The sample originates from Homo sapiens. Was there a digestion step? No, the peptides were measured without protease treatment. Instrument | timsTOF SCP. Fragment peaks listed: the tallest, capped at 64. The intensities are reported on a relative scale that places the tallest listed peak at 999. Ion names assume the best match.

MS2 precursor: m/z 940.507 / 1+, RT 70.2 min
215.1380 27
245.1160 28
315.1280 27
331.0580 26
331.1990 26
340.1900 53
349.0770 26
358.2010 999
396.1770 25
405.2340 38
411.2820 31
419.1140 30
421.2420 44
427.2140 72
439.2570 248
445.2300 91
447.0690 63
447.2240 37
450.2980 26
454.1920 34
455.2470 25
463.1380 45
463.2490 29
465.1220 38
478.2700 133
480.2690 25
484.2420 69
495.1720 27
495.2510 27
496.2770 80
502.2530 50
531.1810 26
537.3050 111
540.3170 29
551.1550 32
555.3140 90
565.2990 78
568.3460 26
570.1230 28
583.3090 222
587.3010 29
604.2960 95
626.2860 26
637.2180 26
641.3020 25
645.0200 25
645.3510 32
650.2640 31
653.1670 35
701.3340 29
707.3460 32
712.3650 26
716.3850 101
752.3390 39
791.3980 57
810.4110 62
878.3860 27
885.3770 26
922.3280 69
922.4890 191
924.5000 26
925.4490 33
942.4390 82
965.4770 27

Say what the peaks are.
y(3) = 358.2010 | y(4) = 445.2300 | y(5) = 502.2530 | y(7) = 716.3850 | b(4) = 439.2570 | b(5) = 496.2770 | b(6) = 583.3090 | y(3)-H2O = 340.1900 | y(4)-H2O = 427.2140 | y(5)-H2O = 484.2420 | b(4)-H2O = 421.2420 | b(5)-H2O = 478.2700 | b(6)-H2O = 565.2990 | b(8)-H2O = 791.3980 | a(6) = 555.3140 | precursor-H2O = 922.4890 | LT internal = 215.1380

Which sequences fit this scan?
#1 (pyro)-QLLTGSPEL [0.99]

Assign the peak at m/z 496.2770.
Peak at m/z 496.2770, assigned b(5): the first 5 residues (QLLTG), charge 1+.

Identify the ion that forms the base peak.
The signal at m/z 358.2010 is annotated y(3): the last 3 residues (PEL), charge 1+.

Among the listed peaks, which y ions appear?
y3, y4, y5 and y7.

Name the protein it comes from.
m7GpppX diphosphatase (DCPS, Q96C86), residues 96 to 104.